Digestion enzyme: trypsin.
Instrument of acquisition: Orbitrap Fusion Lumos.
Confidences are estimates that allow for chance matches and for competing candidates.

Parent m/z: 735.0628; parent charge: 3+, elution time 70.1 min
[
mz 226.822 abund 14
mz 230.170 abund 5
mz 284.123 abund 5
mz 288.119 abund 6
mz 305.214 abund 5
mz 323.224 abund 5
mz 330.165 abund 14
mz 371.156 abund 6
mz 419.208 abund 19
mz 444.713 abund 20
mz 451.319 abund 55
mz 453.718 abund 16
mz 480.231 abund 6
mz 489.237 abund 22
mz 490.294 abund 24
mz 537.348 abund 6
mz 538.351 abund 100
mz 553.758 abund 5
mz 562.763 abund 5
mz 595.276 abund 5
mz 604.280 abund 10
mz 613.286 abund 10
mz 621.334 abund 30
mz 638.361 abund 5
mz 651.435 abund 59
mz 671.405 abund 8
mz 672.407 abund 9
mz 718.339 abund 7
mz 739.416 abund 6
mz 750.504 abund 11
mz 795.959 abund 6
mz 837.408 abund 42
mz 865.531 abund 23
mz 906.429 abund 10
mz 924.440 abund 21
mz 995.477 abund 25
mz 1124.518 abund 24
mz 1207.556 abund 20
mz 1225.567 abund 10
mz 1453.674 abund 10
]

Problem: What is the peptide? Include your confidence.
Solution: [+304.2071]-GQMN[+0.9840]TSAETIDVLSK[+304.2071] [probable]

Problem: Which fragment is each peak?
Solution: 451.319 (y1) | 538.351 (y2) | 651.435 (y3) | 750.504 (y4) | 865.531 (y5) | 490.294 (b2) | 621.334 (b3) | 837.408 (b5) | 924.440 (b6) | 995.477 (b7) | 1124.518 (b8) | 1225.567 (b9) | 1453.674 (b11) | 906.429 (b6-18) | 1207.556 (b9-18) | 288.119 (internal-SAE) | 330.165 (internal-TID) | 305.214 (intact tag)

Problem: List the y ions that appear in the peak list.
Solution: y1, y2, y3, y4 and y5.

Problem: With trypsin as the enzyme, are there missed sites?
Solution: No, none.

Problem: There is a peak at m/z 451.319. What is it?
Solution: Ion: y1. m/z: 451.319. Corresponds to the last residue (K), charge 1+.

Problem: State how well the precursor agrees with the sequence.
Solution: m/z calculated: 735.0639. Resulting error: -1.5 ppm.